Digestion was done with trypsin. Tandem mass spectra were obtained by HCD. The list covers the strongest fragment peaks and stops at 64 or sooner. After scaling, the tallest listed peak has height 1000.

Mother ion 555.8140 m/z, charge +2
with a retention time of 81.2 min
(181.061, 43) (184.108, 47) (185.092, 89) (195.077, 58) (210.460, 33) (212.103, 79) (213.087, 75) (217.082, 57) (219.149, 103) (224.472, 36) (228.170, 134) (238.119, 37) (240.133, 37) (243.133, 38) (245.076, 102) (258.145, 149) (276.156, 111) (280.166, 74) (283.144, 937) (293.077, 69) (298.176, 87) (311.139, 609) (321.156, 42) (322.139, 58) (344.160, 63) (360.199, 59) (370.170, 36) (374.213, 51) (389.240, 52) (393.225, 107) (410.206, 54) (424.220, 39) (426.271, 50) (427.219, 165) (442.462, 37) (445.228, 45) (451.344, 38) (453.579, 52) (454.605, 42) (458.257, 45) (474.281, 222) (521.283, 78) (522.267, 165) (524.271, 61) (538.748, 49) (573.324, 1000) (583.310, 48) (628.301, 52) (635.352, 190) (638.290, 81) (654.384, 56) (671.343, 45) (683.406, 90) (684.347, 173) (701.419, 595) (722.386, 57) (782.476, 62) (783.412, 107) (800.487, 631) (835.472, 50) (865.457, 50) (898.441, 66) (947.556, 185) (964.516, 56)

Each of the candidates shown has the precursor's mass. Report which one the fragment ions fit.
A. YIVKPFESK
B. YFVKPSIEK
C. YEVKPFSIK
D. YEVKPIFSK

Option B: YFVKPSIEK.

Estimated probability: 99%
Peaks accounted for: 185.092 is int PS, 228.170 is int VK, 243.133 is int IE, 258.145 is y2-H2O, 276.156 is y2, 280.166 is int PSI-H2O, 283.144 is a2, 298.176 is int PSI, 311.139 is b2, 389.240 is y3, 410.206 is b3, 426.271 is int KPSI, 427.219 is int PSIE, 458.257 is y4-H2O, 474.281 is y8++, 573.324 is y5, 635.352 is b5, 683.406 is y6-H2O, 701.419 is y6, 722.386 is b6, 782.476 is y7-H2O, 800.487 is y7, 835.472 is b7, 947.556 is y8, 964.516 is b8